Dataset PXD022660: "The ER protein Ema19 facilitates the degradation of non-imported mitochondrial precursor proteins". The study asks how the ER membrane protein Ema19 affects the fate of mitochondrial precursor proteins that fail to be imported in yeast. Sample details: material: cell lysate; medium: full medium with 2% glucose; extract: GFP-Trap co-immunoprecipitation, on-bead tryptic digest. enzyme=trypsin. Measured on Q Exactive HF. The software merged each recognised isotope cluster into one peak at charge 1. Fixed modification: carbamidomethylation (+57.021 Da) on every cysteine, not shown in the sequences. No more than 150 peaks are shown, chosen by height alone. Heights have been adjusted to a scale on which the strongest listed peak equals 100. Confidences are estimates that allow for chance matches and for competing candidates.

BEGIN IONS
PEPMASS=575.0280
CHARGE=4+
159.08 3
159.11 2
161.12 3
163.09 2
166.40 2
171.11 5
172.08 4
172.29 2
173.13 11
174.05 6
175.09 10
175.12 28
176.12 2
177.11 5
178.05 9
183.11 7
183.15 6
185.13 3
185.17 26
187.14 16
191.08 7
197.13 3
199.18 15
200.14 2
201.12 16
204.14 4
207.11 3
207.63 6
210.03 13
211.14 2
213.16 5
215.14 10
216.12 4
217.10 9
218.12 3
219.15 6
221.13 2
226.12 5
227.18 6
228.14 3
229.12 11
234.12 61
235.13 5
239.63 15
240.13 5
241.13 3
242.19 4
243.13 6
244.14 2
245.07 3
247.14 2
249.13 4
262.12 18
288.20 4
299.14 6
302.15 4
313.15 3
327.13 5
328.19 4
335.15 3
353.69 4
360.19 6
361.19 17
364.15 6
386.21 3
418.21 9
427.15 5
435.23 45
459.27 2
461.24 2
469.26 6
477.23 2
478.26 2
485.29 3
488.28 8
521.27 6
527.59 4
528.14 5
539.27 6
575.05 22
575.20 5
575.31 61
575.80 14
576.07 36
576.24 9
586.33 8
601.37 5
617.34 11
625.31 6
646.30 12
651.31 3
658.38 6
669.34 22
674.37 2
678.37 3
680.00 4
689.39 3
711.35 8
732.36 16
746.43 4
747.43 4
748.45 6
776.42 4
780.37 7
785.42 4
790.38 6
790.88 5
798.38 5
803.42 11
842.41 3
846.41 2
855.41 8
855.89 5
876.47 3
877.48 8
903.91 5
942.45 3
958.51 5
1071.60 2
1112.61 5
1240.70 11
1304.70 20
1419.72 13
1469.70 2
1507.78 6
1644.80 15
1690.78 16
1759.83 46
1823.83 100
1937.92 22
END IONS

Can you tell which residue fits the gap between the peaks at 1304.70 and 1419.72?
Difference 115.02, in line with aspartate (D) (residue mass 115.03).

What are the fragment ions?
mz,ion
175.12,y1
176.12,y1 13C
207.63,y3-CH4SO++
234.12,a2
235.13,a2 13C
239.63,y3++
240.13,y3++ 13C
262.12,b2
353.69,y5++
361.19,b3
386.21,y6-CH4SO++
418.21,y6++
478.26,y3
539.27,y8++
646.30,y15+++
790.38,y12++
790.88,y12++ 13C
903.91,y14-NH3++
1112.61,y9-CH4SO
1240.70,y10-CH4SO
1304.70,y10
1419.72,y11
1644.80,y13-CH4SO
1690.78,y13-H2O
1759.83,y14-CH4SO
1823.83,y14

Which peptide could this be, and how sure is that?
NFVIDECDKVLEELDM[+15.9949]RR, probability 99%

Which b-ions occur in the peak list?
b2 and b3.